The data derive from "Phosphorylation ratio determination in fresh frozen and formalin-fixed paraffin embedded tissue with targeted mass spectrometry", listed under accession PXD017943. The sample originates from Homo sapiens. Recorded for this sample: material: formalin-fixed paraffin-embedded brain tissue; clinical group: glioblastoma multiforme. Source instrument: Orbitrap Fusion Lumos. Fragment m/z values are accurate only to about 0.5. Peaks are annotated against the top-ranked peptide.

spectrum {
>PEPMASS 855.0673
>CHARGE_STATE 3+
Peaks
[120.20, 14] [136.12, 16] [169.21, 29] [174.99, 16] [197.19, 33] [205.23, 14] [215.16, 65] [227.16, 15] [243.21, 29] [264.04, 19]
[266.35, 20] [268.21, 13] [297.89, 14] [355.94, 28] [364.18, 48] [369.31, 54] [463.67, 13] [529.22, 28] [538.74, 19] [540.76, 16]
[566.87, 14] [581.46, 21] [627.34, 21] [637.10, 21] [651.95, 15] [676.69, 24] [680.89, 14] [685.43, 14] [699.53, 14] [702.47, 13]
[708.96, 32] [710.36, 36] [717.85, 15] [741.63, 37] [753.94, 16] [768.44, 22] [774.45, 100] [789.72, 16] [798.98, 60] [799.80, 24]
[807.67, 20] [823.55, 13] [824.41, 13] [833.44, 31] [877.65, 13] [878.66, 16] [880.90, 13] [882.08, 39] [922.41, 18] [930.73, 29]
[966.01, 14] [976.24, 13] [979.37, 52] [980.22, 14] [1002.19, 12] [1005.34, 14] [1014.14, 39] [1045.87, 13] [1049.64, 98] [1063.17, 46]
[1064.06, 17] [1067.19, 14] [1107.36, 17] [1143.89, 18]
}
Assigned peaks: [(174.99, "y1+"), (215.16, "a2+"), (243.21, "b2+"), (355.94, "y6++"), (369.31, "y3+"), (581.46, "y5+"), (685.43, "b6-H2O+"), (708.96, "b13-H3PO4++"), (710.36, "y6+"), (774.45, "y20+++"), (798.98, "y14++"), (823.55, "y7+"), (833.44, "y15-H3PO4++"), (878.66, "b16-H3PO4++"), (882.08, "y16-H3PO4++ or y15++"), (930.73, "y17-H3PO4++ or y16++"), (979.37, "y17++"), (1014.14, "y18-H3PO4++"), (1049.64, "y9+"), (1063.17, "y18++")]
Potential peptides:
1. LEPVS(ph)PPS(ph)PPHTDPELELVPPR (confidence 90%)
2. LEPVS(ph)PPSPPHT(ph)DPELELVPPR (confidence 5%)
Localization is not certain.
Formula: C109H173N27O40P2
Precursor mass error: -0.3 ppm
Explained intensity: 51%
Backbone bonds with an ion: 10 of 21
Species: Homo sapiens
Measured neutral mass: 2562.180 Da
Order not shown by the fragments: L1-E2, P3-V4, P6-S8, P9-D13, P14-E15, L18-V19